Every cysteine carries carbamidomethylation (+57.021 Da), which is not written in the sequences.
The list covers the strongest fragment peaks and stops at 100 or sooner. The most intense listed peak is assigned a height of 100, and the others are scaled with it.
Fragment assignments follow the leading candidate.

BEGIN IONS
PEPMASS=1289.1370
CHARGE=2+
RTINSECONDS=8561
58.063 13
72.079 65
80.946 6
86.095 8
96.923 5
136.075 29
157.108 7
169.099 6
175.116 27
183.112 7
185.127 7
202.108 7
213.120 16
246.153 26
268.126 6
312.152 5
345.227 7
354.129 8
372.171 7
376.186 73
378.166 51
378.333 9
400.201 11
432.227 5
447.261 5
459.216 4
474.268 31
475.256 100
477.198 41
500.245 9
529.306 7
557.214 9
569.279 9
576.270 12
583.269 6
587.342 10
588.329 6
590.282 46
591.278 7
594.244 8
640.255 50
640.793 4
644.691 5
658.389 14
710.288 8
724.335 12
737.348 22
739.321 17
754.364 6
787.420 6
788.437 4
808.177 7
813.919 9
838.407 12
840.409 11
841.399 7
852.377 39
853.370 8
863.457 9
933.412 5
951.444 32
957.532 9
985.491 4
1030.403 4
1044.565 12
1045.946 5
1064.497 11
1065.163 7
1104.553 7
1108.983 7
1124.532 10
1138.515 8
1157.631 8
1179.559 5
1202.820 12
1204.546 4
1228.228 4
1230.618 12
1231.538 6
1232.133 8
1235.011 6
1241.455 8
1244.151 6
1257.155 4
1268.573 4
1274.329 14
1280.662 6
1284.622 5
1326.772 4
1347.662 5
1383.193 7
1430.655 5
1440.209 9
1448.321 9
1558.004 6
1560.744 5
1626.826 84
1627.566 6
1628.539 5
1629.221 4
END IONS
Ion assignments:
175.12  y1
246.15  y2
345.23  y3
474.27  y4
587.34  y5
658.39  y6
787.42  y7
957.53  y9
1044.57  y10
1230.62  y12
1626.83  y16
813.92  y16²⁺
863.46  y17²⁺
213.12  b2
376.19  b3
475.26  b4
590.28  b5
737.35  b6
852.38  b7
951.44  b8
1347.66  b12
157.11  y1-H2O
985.49  y19-H2O²⁺
185.13  a2
447.26  a4
378.17  int(YVD)
477.20  int(VDFD)
583.27  int(PADLAD)
72.08  imm. V
86.10  imm. L/I
136.08  imm. Y
Possible peptides:
1. (+42.01)-AVYVDFDVPADLADSAVEALEVAR: very high
Mods: acetylation on the N-terminus
Elemental formula: C115H177N27O40
Monoisotopic mass: 2576.2646 Da
Precursor mass error: -2.0 ppm
Bond coverage: 17 of 23
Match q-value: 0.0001

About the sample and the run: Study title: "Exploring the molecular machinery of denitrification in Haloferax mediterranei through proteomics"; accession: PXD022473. Organism(s): Haloferax mediterranei ATCC 33500. Sample conditions: strain: R-4 (ATCC 33500); material: membrane fraction (detergent micelles); genotype: wild type; treatment: anaerobic with 50 mM nitrate (denitrifying); time: 6 days anaerobic incubation; medium: 20% salt water with 0.5% yeast extract; extract: Triton X-100 solubilised membrane proteins; method: reversed-phase peptide LC, positive ESI QTOF, Auto MS/MS. Enzymatic digestion was performed using trypsin. Note that fragmentation was by CID.